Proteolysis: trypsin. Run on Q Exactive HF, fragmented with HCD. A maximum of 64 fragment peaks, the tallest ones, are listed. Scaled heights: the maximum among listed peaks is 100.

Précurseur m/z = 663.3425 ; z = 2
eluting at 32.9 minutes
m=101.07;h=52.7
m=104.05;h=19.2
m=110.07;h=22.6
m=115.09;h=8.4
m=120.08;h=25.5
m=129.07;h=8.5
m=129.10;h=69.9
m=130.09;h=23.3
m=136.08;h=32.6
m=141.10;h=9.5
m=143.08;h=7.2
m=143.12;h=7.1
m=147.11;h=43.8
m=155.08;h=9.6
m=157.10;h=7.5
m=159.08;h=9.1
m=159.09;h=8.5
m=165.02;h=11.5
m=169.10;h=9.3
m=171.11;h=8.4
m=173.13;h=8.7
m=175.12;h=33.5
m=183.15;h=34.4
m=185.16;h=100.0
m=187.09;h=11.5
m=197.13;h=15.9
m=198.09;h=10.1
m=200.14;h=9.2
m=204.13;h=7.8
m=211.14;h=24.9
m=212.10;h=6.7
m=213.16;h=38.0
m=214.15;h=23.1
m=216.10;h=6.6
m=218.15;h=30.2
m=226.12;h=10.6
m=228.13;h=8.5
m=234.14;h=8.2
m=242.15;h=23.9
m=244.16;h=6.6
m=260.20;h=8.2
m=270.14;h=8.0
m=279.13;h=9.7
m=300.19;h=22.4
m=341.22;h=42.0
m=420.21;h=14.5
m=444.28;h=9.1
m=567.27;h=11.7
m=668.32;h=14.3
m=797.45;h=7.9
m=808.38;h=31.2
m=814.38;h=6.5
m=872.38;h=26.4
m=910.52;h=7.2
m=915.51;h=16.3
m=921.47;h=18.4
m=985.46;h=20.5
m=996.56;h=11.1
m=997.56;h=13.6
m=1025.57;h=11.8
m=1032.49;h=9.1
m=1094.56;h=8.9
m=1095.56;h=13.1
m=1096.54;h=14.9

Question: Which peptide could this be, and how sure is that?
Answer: VIQIGM[Oxidation]TFSDAK
P(correct): 99%

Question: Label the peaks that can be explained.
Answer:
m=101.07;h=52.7 [immonium Q]
m=104.05;h=19.2 [immonium M]
m=110.07;h=22.6 [?]
m=115.09;h=8.4 [?]
m=120.08;h=25.5 [immonium F]
m=129.07;h=8.5 [?]
m=129.10;h=69.9 [y1-18]
m=130.09;h=23.3 [y1-17]
m=136.08;h=32.6 [?]
m=141.10;h=9.5 [?]
m=143.08;h=7.2 [?]
m=143.12;h=7.1 [?]
m=147.11;h=43.8 [y1]
m=155.08;h=9.6 [?]
m=157.10;h=7.5 [?]
m=159.08;h=9.1 [?]
m=159.09;h=8.5 [?]
m=165.02;h=11.5 [?]
m=169.10;h=9.3 [?]
m=171.11;h=8.4 [?]
m=173.13;h=8.7 [?]
m=175.12;h=33.5 [?]
m=183.15;h=34.4 [?]
m=185.16;h=100.0 [a2]
m=187.09;h=11.5 [?]
m=197.13;h=15.9 [?]
m=198.09;h=10.1 [?]
m=200.14;h=9.2 [y2-18]
m=204.13;h=7.8 [?]
m=211.14;h=24.9 [?]
m=212.10;h=6.7 [?]
m=213.16;h=38.0 [b2]
m=214.15;h=23.1 [?]
m=216.10;h=6.6 [?]
m=218.15;h=30.2 [y2]
m=226.12;h=10.6 [?]
m=228.13;h=8.5 [?]
m=234.14;h=8.2 [?]
m=242.15;h=23.9 [?]
m=244.16;h=6.6 [?]
m=260.20;h=8.2 [?]
m=270.14;h=8.0 [?]
m=279.13;h=9.7 [?]
m=300.19;h=22.4 [?]
m=341.22;h=42.0 [b3]
m=420.21;h=14.5 [y4]
m=444.28;h=9.1 [?]
m=567.27;h=11.7 [y5]
m=668.32;h=14.3 [y6]
m=797.45;h=7.9 [?]
m=808.38;h=31.2 [y8-64]
m=814.38;h=6.5 [?]
m=872.38;h=26.4 [y8]
m=910.52;h=7.2 [?]
m=915.51;h=16.3 [?]
m=921.47;h=18.4 [y9-64]
m=985.46;h=20.5 [y9]
m=996.56;h=11.1 [?]
m=997.56;h=13.6 [?]
m=1025.57;h=11.8 [?]
m=1032.49;h=9.1 [?]
m=1094.56;h=8.9 [?]
m=1095.56;h=13.1 [?]
m=1096.54;h=14.9 [?]

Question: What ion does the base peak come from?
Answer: The peak at m/z 185.16 comes from a2, that is, the first 2 residues (VI), charge 1+, minus CO.

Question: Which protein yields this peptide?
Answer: Uncharacterized protein (PCOR1329_LOCUS81856, A0ABN9Y6B2, Prorocentrum cordatum), residues 32 to 43.

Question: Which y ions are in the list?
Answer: y1, y2, y4, y5, y6, y8 and y9.

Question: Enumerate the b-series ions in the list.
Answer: b2 and b3.